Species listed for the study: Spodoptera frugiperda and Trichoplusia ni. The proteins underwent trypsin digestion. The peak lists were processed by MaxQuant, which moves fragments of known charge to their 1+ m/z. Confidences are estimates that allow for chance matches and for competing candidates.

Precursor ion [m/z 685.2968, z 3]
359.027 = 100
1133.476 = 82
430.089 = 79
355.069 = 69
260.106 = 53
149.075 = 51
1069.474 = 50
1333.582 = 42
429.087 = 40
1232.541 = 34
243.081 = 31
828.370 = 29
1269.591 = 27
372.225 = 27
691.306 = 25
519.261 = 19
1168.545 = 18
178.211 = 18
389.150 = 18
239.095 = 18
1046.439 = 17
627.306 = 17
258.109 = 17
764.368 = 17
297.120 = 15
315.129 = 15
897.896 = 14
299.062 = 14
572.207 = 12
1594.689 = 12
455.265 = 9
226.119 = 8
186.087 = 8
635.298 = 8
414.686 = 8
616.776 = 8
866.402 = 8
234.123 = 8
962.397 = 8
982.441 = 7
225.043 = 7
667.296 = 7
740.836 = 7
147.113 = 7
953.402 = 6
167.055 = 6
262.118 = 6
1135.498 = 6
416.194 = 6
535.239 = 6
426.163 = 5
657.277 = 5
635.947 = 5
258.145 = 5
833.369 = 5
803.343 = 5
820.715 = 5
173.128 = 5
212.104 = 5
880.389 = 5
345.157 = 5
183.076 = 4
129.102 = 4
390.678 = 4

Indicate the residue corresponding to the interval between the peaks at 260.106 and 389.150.
The two peaks differ by 129.044; this matches glutamate (E), residue mass 129.043.

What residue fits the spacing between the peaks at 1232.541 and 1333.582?
Subtraction gives 101.041, which matches the residue mass of threonine (T) (101.048).

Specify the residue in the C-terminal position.
Lysine, written K.

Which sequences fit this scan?
MQEANFTVSSMHGDM(ox)PQK [almost certain]

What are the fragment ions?
mz,ion
129.102,y1-H2O+
147.113,y1+
243.081,b2-NH3+
258.145,y2-NH3+
260.106,b2+
297.120,internal EAN-H2O
315.129,internal EAN
372.225,y3+
389.150,b3+
414.686,y7++
519.261,y4+
616.776,y11++
627.306,y6-CH4SO+
635.298,y12-CH4SO++
667.296,y12++
691.306,y6+
740.836,y13++
764.368,y7-CH4SO+
828.370,y7+
833.369,y15++
897.896,y16++
953.402,y17-NH3++
982.441,y9-CH4SO+
1046.439,y9+
1069.474,y10-CH4SO+
1133.476,y10+
1168.545,y11-CH4SO+
1232.541,y11+
1269.591,y12-CH4SO+
1333.582,y12+
1594.689,y14+